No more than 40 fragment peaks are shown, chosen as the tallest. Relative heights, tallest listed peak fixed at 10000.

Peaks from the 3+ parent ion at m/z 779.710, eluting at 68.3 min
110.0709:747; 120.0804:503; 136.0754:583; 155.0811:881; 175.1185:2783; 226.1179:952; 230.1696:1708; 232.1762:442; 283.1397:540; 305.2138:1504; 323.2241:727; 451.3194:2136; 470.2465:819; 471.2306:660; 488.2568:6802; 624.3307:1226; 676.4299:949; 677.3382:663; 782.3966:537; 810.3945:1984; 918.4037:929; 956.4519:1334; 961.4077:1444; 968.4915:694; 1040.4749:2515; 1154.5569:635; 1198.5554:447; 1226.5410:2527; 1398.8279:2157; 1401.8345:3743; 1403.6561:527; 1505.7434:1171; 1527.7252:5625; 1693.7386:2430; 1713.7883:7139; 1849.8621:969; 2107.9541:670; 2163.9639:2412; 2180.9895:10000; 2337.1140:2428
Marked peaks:
* 120.0804 = immonium F
* 175.1185 = y1
* 226.1179 = int(PGA)
* 283.1397 = int(GPQ)
* 305.2138 = intact tag
* 470.2465 = y4-H2O
* 471.2306 = y4-NH3
* 488.2568 = y4
* 624.3307 = b3
* 956.4519 = y10
* 1505.7434 = y16
* 1713.7883 = y18
* 1849.8621 = b17
* 2337.1140 = precursor
Leading candidate: (+304.21)-GFDGEPGPQGIPGAAGDQGQR + a sodium ion in place of a proton (+21.982 Da) (site open)
Confidence: about even, 40%
Observed mass: 2336.108 Da

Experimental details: Sample species: Mus musculus. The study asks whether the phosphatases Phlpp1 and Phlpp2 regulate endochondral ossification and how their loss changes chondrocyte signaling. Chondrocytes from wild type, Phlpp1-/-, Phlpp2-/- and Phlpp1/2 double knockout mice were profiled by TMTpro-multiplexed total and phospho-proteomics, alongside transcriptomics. Recorded for this sample: material: chondrocytes; extract: total protein (unenriched); fraction: 04. Proteolysis: trypsin. Analysis was carried out on Orbitrap Fusion Lumos.